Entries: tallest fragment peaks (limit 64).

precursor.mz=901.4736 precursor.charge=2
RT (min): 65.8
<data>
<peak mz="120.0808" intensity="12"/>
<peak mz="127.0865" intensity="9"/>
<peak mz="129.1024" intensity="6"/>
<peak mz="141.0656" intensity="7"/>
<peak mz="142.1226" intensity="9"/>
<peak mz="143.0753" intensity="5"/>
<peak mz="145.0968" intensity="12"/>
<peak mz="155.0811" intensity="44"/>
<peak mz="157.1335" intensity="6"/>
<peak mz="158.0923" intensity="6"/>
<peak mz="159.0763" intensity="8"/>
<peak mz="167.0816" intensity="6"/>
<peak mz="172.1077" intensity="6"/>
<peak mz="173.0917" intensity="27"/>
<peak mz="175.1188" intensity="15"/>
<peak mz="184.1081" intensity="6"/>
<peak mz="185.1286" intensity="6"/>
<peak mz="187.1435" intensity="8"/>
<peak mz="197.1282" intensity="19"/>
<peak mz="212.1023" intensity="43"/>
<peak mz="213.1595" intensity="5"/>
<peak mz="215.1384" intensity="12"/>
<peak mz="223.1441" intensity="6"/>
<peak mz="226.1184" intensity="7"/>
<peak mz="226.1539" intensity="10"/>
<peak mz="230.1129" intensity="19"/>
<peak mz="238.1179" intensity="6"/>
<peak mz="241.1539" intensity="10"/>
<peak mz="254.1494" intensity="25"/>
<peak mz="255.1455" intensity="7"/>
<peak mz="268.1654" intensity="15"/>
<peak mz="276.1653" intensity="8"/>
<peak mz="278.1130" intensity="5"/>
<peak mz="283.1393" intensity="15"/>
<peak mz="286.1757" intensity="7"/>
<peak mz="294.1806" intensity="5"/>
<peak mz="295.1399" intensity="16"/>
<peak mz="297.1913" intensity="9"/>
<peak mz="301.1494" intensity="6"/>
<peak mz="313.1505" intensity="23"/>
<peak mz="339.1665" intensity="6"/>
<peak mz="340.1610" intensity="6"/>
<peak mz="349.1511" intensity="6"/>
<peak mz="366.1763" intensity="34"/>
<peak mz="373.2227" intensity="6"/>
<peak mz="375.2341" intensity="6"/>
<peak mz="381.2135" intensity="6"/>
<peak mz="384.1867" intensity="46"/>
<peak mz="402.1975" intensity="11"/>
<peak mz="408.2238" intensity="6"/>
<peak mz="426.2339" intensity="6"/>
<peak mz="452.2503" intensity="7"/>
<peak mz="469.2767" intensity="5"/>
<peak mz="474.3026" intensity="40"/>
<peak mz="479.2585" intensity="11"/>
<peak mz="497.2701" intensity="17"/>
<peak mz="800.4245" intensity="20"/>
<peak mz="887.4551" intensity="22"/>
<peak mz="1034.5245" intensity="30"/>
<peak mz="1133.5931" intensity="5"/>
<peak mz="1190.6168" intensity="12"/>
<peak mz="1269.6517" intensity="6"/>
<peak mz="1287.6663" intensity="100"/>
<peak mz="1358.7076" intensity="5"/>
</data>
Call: ITAGTAPGVFSPNDVVTR (99%)
Mods: none; Explained intensity: 65%; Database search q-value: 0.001; Neutral mass: 1800.933 Da
Fragment matches: immonium F 120.0808; int(PG-CO) 127.0865; int(GT-H2O) 141.0656; int(TA-CO) 145.0968; int(PG) 155.0811; y1-NH3+ 158.0923; int(GT) 159.0763; int(TA) 173.0917; y1+ 175.1188; int(PN-CO) 184.1081; a2+ 187.1435; b2-H2O+ 197.1282; int(PN) 212.1023; b2+ 215.1384; int(APG) 226.1184; int(TAG) 230.1129; int(PGV) 254.1494; b3-H2O+ 268.1654; y2+ 276.1653; b3+ 286.1757; int(AGTA) 301.1494; y3+ 375.2341; b5-H2O+ 426.2339; y4+ 474.3026; b6-H2O+ 497.2701; y7+ 800.4245; y8+ 887.4551; y9+ 1034.5245; y10+ 1133.5931; y11+ 1190.6168; y12-H2O+ 1269.6517; y12+ 1287.6663; y13+ 1358.7076

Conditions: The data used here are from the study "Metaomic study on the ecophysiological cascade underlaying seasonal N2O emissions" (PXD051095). Experimental condition: organism: wastewater treatment plant microbial community; extract: total protein, tryptic peptides. The proteins were cleaved with trypsin. Spectra were recorded on Q Exactive Plus using HCD fragmentation.